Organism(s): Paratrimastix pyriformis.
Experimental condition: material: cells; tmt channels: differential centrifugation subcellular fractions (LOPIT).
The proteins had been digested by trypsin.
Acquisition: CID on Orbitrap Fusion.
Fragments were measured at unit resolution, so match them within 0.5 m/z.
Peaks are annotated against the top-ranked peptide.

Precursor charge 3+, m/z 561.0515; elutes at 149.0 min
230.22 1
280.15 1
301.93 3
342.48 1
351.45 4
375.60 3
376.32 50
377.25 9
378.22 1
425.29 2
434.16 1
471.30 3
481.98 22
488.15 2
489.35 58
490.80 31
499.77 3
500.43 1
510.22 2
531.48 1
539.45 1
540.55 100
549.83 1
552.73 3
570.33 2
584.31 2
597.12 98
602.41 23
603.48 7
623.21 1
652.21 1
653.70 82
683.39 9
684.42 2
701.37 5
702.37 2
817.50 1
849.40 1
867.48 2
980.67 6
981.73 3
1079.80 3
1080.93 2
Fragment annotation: 301.93 [y3^2+], 351.45 [y4^2+], 376.32 [y1], 377.25 [y1 M+1], 481.98 [b7-H2O^2+], 489.35 [y2], 490.80 [b7^2+], 499.77 [y7^2+], 540.55 [b8^2+], 570.33 [b3], 597.12 [b9^2+], 602.41 [y3], 603.48 [y3 M+1], 653.70 [b10^2+], 683.39 [b4], 684.42 [b4 M+1], 701.37 [y4], 702.37 [y4 M+1], 980.67 [b7], 981.73 [b7 M+1], 1079.80 [b8], 1080.93 [b8 M+1]
Proposed peptide: [TMT6plex]-IQVLPSLVLIK[TMT6plex] - 99%
PTMs: a TMT 6/10/11-plex tag on the N-terminus and a TMT 6/10/11-plex tag on K11 | Calculated mass: 1680.1319 Da | Explained intensity: 94% | Source protein: Thioredoxin domain (PAPYR_7167, A0ABQ8UDM0) | Location: 131-141 | Order taken from the database: I1-V3, P5-L7